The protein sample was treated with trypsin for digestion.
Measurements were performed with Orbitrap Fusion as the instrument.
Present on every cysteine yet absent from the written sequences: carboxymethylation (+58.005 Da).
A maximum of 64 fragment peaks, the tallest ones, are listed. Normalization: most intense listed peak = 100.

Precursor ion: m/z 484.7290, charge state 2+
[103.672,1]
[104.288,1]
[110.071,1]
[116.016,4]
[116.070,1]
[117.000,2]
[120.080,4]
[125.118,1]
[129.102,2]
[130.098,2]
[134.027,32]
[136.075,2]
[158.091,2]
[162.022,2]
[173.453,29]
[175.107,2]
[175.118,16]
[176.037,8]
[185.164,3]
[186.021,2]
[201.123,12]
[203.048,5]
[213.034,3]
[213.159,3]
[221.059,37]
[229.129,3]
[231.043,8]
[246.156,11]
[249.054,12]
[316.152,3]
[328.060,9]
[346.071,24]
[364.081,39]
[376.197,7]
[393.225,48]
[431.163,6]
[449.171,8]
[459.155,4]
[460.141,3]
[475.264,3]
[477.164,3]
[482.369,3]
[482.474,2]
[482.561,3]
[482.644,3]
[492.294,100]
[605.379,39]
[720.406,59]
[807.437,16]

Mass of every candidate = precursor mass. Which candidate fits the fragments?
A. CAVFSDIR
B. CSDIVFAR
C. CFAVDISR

B
How many b and y ions does each candidate match? 2 for A, 10 for B and 2 for C.

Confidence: firm, 99%
Fragment assignments:
- y4, 492.294
- y6, 720.406
- y3, 393.225
- y5, 605.379
- b3, 364.081
- a2, 221.059
- a1, 134.027
- b3-H2O, 346.071
- y7, 807.437
- y1, 175.118
- b2, 249.054
- y2, 246.156
- b2-H2O, 231.043
- a4, 449.171
- y3-NH3, 376.197
- b4-H2O, 459.155
- immonium F, 120.080
- y2-NH3, 229.129
- b4, 477.164
- y4-NH3, 475.264
- int IV, 213.159
- int IV-CO, 185.164
- int SDI, 316.152
- y1-NH3, 158.091